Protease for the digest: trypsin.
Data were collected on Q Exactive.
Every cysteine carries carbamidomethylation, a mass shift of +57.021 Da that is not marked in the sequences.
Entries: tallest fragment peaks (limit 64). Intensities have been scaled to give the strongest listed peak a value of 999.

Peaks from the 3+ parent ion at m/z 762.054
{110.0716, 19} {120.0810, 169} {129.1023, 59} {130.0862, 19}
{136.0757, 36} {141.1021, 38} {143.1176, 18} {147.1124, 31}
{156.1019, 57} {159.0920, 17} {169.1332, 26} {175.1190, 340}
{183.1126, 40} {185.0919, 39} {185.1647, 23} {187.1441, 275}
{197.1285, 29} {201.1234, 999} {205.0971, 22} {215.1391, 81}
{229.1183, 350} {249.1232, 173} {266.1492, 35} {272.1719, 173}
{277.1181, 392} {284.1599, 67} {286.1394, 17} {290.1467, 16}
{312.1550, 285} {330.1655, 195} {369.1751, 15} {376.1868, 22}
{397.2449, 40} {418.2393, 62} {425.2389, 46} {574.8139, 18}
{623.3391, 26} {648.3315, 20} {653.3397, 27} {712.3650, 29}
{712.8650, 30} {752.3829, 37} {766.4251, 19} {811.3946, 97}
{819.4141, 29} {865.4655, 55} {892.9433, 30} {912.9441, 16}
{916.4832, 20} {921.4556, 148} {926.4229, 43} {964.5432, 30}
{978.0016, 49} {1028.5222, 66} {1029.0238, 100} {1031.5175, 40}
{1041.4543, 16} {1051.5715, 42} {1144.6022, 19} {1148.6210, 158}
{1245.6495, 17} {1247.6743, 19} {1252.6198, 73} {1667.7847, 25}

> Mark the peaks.
175.1190: y1 +R, 290.1467: y2 +D, 418.2393: y3 +K, 648.3315: y5 +TE, 811.3946: y6 +Y, 926.4229: y7 +D, 1041.4543: y8 +D, 712.3650: y11^2+ +LLR, 819.4141: y13^2+ +VD, 892.9433: y14^2+ +F, 921.4556: y15^2+ +G, 978.0016: y16^2+ +L, 1028.5222: y17^2+ +T, 229.1183: b2 +DI, 330.1655: b3 +T, 912.9441: y15-NH3^2+, 312.1550: b3-H2O, 425.2389: b4-H2O, 201.1234: a2, 187.1441: internal IT-CO, 197.1285: internal IT-H2O, 205.0971: internal GF, 215.1391: internal IT, 120.0810: Imm-F, 136.0757: Imm-Y, 712.8650: y11^2+ 13C, 1029.0238: y17^2+ 13C

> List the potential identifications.
DITLGFVDLLRDDYTEKDR
Confidence: secure

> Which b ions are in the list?
b2 and b3.

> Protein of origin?
Ribulose bisphosphate carboxylase large chain (rbcL, A0A0G2QXK2), residues 340 to 358.